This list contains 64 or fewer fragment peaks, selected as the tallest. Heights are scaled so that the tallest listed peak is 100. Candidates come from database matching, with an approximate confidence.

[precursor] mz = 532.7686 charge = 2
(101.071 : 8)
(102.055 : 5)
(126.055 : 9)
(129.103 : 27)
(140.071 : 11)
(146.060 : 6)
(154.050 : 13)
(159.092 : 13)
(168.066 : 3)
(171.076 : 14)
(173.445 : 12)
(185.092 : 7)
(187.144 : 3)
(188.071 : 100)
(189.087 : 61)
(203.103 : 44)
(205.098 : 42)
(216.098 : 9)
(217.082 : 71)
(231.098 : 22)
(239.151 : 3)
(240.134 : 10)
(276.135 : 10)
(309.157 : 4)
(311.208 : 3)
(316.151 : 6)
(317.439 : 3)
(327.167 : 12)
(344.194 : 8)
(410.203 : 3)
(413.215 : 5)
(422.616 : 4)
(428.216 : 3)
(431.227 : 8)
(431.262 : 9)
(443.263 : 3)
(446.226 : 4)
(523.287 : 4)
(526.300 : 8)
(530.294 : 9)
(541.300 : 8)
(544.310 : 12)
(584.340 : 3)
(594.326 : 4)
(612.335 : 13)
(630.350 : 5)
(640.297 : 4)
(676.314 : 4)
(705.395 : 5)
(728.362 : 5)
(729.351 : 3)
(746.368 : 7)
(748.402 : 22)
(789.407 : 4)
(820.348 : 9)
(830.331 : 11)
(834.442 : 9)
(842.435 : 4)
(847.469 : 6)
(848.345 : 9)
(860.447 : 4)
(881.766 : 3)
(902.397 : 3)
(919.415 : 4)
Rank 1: TEESKTLAW
Confidence: 0.99
PTMs: none | Elemental formula: C47H73N11O17 | Monoisotopic mass: 1063.5186 Da | Protein's organism: Homo sapiens
Explained peaks: [(203.10, "a2"), (205.10, "y1"), (231.10, "b2"), (159.09, "imm W"), (276.14, "y2"), (834.44, "y7"), (344.19, "y6-H2O 2+"), (705.40, "y6"), (102.06, "imm E"), (842.44, "b8-H2O"), (789.41, "b7"), (676.31, "b6"), (860.45, "b8"), (446.23, "ESKT internal")]
Further peaks fit a co-eluting peptide: SEVSQKSLW (2+, m/z 532.28): b2 217.08, b3 316.15, b7 746.37, y6 748.40, y7 847.47

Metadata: The sample derives from Homo sapiens. The spectra come from peptides that were not subjected to protease digestion. MS used: Orbitrap Fusion.